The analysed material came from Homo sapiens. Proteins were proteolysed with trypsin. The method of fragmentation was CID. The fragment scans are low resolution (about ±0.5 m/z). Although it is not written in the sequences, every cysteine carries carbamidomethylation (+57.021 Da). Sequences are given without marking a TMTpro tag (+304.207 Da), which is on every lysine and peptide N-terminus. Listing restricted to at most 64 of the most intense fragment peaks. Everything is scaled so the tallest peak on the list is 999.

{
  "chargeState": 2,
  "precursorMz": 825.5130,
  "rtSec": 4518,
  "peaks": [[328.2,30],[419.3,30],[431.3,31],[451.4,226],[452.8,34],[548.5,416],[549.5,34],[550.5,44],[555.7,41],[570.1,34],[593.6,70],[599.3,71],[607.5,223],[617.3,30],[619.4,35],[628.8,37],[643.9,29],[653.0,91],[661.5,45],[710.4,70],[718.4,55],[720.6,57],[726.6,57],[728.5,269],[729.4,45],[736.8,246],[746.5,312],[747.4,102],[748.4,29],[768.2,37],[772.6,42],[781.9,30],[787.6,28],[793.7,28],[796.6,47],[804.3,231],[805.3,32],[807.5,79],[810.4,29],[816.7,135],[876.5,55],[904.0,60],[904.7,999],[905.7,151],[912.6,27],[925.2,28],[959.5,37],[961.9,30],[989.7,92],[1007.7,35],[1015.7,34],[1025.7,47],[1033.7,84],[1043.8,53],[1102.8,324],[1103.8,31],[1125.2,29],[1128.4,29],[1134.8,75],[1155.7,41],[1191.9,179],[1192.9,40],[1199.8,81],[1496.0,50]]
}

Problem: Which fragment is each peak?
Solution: 451.4 -> y1 +K, 548.5 -> y2 +P, 661.5 -> y3 +L, 419.3 -> b1 +N, 619.4 -> b3 +LS, 876.5 -> b5 +EQ, 989.7 -> b6 +L, 1102.8 -> b7 +L, 1199.8 -> b8 +P, 607.5 -> y8-H2O^2+, 720.6 -> a4, 816.7 -> prec-H2O^2+, 549.5 -> y2 isotope, 1103.8 -> b7 isotope

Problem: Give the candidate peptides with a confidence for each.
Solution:
1) NLSEQLLPK [confident]

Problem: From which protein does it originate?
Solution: Nck-associated protein 1-like (NCKAP1L, P55160), residues 622 to 630.

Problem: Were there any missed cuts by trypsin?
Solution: No site was missed.